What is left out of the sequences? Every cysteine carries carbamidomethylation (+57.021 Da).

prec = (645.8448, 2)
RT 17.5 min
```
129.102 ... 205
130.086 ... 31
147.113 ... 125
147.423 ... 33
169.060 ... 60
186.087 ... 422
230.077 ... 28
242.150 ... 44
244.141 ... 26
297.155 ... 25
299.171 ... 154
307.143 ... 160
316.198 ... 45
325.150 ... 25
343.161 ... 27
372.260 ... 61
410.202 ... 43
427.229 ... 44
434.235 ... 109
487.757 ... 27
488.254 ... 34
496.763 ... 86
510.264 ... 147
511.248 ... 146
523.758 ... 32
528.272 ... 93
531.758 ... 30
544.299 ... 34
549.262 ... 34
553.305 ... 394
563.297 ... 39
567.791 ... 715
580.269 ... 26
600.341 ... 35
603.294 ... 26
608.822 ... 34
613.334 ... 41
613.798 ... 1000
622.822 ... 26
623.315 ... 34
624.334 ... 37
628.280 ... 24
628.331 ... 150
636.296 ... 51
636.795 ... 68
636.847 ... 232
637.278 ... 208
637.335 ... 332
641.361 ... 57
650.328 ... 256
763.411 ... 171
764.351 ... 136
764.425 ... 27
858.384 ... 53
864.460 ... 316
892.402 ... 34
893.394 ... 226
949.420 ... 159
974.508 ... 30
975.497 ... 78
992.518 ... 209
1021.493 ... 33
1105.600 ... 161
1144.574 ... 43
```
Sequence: GQLQTLSQKCK
Certainty: high
Also possible: nothing close
Modified residues: only the fixed ones; Chemical formula: C53H95N17O18S; Theoretical neutral mass: 1289.6762 Da; Matched intensity: 51%; Bonds covered: 8 of 10; Precursor neutral mass: 1289.675 Da
Fragment ions: 147.113: y(1)+; 307.143: y(2)+; 563.297: y(4)+; 650.328: y(5)+; 763.411: y(6)+; 864.460: y(7)+; 992.518: y(8)+; 496.763: y(8)++; 1105.600: y(9)+; 553.305: y(9)++; 186.087: b(2)+; 299.171: b(3)+; 427.229: b(4)+; 528.272: b(5)+; 641.361: b(6)+; 1144.574: b(10)+; 129.102: y(1)-H2O+; 130.086: y(1)-NH3+; 974.508: y(8)-H2O+; 975.497: y(8)-NH3+; 487.757: y(8)-H2O++; 488.254: y(8)-NH3++; 544.299: y(9)-H2O++; 608.822: y(10)-NH3++; 169.060: b(2)-NH3+; 410.202: b(4)-NH3+; 510.264: b(5)-H2O+; 511.248: b(5)-NH3+; 624.334: b(6)-NH3+; 637.335: parent-NH3++; 242.150: int QL

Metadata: The sample: run type: standard. The experiment used HCD for fragmentation. No biological sample was used; the peptides were synthesised.